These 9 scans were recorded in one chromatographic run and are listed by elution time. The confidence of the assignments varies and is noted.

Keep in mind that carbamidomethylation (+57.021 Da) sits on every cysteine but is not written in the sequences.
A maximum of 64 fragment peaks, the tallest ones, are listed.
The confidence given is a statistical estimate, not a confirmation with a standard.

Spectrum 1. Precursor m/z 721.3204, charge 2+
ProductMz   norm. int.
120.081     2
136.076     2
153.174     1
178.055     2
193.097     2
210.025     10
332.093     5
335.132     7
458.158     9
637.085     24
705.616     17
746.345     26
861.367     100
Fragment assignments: [(120.081, "immonium F"), (136.076, "immonium Y"), (193.097, "a2"), (335.132, "b3"), (746.345, "y7"), (861.367, "y8")]
Rank 1: GYNFVDGNDDLGR [probable]
Precursor error: -0.5 ppm; Cleavages seen: 3 of 12

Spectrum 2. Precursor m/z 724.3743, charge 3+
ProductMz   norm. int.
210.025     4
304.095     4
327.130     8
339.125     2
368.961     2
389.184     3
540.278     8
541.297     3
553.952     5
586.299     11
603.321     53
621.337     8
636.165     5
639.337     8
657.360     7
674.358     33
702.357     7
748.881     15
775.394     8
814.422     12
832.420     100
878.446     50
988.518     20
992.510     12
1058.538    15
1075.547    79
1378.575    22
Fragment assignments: [(327.130, "PND internal"), (540.278, "b7-18"), (586.299, "y7-17"), (603.321, "y7"), (657.360, "b8"), (674.358, "y8"), (748.881, "y17-18^2"), (814.422, "y10-18"), (832.420, "y10"), (988.518, "y12"), (1075.547, "y13")]
Rank 1: ASTGAGLVPNDISGVGTAGGVTGGR [probable]
Precursor error: +1.5 ppm; Cleavages seen: 6 of 24

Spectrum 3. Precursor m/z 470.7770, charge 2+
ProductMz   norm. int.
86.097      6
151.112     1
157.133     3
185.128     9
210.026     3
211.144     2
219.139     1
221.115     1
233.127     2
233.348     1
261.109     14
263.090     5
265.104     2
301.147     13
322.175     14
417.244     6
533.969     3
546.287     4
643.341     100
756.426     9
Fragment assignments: [(86.097, "immonium L/I"), (157.133, "a2"), (185.128, "b2"), (211.144, "LP internal"), (322.175, "y5^2"), (417.244, "y3"), (546.287, "y4"), (643.341, "y5"), (756.426, "y6")]
Rank 1: LALPELER [confident]
Precursor error: +0.5 ppm; Cleavages seen: 4 of 7

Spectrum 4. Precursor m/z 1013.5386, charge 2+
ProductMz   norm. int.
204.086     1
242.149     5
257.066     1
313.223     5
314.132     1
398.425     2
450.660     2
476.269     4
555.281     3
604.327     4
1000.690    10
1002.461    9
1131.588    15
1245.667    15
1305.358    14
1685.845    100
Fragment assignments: [(242.149, "b3"), (314.132, "PDT internal"), (476.269, "y4"), (604.327, "y5"), (1131.588, "y10"), (1685.845, "y15")]
Rank 1: IAGVPDTQLDADILQTVEK [probable]
Precursor error: -0.2 ppm; Cleavages seen: 5 of 18

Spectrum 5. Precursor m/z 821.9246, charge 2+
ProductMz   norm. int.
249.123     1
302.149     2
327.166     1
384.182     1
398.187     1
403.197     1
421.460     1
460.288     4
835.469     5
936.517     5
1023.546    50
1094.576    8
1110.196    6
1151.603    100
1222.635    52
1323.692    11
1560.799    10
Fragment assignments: [(249.123, "b2"), (302.149, "b3-18"), (403.197, "b4-18"), (460.288, "y4"), (835.469, "y7"), (936.517, "y8"), (1023.546, "y9"), (1094.576, "y10"), (1151.603, "y11"), (1222.635, "y12"), (1323.692, "y13")]
Rank 1: FTATAGASTFIDAITR [confident]
Precursor error: -1.0 ppm; Cleavages seen: 9 of 15

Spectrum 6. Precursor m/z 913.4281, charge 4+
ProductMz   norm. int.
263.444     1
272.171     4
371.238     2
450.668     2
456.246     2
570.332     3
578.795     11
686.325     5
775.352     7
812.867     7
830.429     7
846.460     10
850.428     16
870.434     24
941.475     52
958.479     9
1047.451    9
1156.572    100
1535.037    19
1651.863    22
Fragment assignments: [(578.795, "y10^2"), (686.325, "b7"), (941.475, "y8-17"), (958.479, "y8"), (1156.572, "y10")]
Rank 1: LIADGTDIDYDGLSGPITFDENGDPTEAYVSVYK [possible]

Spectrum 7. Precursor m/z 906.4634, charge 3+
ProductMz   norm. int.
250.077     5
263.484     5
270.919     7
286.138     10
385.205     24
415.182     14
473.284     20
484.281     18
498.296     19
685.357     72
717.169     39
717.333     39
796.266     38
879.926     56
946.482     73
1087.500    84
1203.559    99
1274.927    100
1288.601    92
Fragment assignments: [(286.138, "b3"), (385.205, "b4"), (415.182, "PTDT internal"), (473.284, "y4"), (484.281, "b5"), (685.357, "y6"), (946.482, "y8"), (1203.559, "y11")]
Rank 1: GEVVVIPTDTVYGIAADAFNPDAVQR [probable]
Precursor error: -0.9 ppm; Cleavages seen: 7 of 25

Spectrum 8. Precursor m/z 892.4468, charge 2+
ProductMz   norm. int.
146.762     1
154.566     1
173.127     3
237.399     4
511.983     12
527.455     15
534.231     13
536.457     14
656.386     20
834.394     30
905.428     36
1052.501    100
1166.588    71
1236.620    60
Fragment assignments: [(173.127, "a2"), (834.394, "y8"), (905.428, "y9"), (1052.501, "y10"), (1236.620, "y12")]
Rank 1: SLEAFAIFASDLDAASR [probable]
Precursor error: +0.1 ppm; Cleavages seen: 4 of 16

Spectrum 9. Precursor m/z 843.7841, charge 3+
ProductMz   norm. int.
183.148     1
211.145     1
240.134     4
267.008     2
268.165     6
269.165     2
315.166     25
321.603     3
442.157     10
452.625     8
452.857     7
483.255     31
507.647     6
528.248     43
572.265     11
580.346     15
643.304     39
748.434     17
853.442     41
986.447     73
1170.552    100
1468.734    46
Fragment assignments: [(183.148, "PI-28 internal"), (211.145, "PI internal"), (240.134, "AAP internal"), (268.165, "PLG internal"), (315.166, "y4"), (442.157, "b4-17"), (483.255, "y6"), (528.248, "PIMAD internal"), (572.265, "b5"), (643.304, "b6"), (853.442, "b8"), (1170.552, "b11")]
Rank 1: QSQDLAPIMADILAPLGIGAAPAPAAG [possible]

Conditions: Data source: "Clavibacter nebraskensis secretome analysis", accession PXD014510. The sample derives from Clavibacter nebraskensis NCPPB 2581. Secretomes of a highly aggressive and a weakly aggressive Clavibacter nebraskensis strain were compared after growth in host (corn) and non-host (tomato) xylem sap. The design crosses two strains with two xylem sap media, with biological replicates, analysed by bottom-up proteomics. Experimental condition: material: bacterial secretome; strain: DOAB232 (weakly aggressive); medium: tomato xylem sap (non-host). Enzyme: trypsin. Which instrument? Q Exactive.